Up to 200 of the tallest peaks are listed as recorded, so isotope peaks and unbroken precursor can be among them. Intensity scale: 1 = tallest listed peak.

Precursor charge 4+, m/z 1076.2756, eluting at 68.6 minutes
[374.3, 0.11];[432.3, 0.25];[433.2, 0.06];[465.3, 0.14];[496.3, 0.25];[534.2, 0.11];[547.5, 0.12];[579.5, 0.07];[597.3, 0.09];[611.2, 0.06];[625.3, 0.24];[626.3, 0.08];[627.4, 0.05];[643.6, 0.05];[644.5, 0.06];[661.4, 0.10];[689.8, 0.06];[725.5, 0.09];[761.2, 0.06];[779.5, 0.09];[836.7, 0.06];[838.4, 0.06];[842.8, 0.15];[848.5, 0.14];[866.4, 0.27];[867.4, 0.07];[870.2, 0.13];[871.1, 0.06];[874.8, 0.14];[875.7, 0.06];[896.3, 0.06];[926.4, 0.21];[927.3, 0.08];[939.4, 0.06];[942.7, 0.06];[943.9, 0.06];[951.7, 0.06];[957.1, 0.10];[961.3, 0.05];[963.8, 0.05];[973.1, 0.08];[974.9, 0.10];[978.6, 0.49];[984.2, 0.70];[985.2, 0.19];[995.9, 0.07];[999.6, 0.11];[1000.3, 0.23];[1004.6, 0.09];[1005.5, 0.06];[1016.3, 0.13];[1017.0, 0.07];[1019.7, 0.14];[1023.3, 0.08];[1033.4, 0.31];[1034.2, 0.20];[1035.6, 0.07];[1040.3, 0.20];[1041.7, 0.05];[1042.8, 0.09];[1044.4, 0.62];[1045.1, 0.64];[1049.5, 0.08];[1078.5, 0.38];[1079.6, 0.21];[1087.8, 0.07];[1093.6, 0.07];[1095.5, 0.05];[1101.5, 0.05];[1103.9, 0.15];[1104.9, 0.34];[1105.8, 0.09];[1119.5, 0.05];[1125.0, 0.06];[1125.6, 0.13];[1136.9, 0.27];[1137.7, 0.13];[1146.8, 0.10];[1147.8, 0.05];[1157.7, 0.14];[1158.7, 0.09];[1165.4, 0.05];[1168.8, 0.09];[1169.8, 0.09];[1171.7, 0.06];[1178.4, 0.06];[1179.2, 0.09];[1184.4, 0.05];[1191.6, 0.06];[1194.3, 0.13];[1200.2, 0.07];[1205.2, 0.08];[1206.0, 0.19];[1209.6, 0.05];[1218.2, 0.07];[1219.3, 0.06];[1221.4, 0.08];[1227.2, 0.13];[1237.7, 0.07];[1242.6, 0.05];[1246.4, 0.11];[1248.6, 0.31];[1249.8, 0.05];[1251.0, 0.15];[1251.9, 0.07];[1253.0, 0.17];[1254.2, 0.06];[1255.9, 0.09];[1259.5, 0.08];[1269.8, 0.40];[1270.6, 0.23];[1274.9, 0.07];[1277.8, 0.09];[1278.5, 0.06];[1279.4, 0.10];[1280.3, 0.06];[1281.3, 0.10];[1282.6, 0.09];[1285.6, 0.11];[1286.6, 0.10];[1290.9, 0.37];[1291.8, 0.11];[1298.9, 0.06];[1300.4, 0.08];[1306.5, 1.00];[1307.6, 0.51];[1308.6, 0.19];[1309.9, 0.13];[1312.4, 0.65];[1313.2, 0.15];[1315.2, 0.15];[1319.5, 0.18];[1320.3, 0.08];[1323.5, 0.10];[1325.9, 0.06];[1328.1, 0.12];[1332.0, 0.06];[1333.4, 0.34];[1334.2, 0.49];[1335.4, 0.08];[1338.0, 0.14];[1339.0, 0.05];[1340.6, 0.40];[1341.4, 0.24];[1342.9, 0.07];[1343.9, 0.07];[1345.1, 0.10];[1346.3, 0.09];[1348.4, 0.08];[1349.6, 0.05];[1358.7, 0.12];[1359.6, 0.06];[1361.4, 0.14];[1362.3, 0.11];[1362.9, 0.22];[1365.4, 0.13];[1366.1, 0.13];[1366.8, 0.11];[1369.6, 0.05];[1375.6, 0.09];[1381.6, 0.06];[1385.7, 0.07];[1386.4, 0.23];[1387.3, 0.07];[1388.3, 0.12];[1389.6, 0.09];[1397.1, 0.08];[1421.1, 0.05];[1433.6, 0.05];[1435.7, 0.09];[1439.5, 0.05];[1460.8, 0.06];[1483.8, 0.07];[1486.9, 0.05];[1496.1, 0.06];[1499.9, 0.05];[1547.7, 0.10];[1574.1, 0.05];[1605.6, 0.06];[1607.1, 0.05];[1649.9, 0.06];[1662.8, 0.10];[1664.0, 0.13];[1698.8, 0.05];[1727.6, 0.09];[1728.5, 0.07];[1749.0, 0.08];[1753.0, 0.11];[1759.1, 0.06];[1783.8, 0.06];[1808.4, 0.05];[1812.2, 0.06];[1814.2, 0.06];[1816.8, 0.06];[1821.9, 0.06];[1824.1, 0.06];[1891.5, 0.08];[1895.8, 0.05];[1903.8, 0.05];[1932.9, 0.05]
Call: [+304.2054]-C[+57.0215]C[+57.0215]PGSPDLDK[+304.2054]LDVAAM[+15.9949]AESLNFEK[+304.2054]NDSM[+15.9949]SR (confidence 99%)
PTMs: an iTRAQ 8-plex tag on the N-terminus, carbamidomethylation on C1, carbamidomethylation on C2, an iTRAQ 8-plex tag on K10, oxidation on M16, an iTRAQ 8-plex tag on K24 and oxidation on M28; Monoisotopic mass: 4301.0841 Da; Matched intensity: 24%; Bonds covered: 16 of 29; From protein: Epithelial splicing regulatory protein 1 (Esrp1, B2RYD2); Location: 146-175; Residues the ladder does not order: P3-S5, P6-D7, L11-D12, M16-L20, N21-F22, S27-R30
Fragment matches:
- 1306.5: b(9)
- 984.2: b(12)^2
- 1307.6: b(9) iso1
- 1269.8: b(26)^3 or b(18)-NH3^2
- 1078.5: b(7)
- 1104.9: b(15)^2
- 1033.4: b(13)^2
- 866.4: b(5)
- 496.3: y(4)
- 625.3: b(2)
- 1079.6: b(7) iso1
- 1157.7: y(7)
- 465.3: b(1)
- 870.2: b(10)^2
- 1286.6: y(8)
- 1547.7: y(10)
- 779.5: b(4) or y(18)^3
- 1168.8: y(18)^2
- 1158.7: y(7) iso1
- 597.3: a(2)
- 725.5: y(6)
- 1282.6: y(20)^2
- 626.3: b(2) iso1
- 867.4: b(5) iso1
- 1191.6: b(8)
- 611.2: y(5)

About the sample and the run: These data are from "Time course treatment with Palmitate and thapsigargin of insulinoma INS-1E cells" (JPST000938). The biological material was derived from Rattus rattus. The sample: material: INS-1E insulinoma cells; strain: INS-1E. Proteolytic enzyme: trypsin. Instrument: LTQ Orbitrap Velos (fragmentation by CID). Fragment m/z values are accurate only to about 0.5.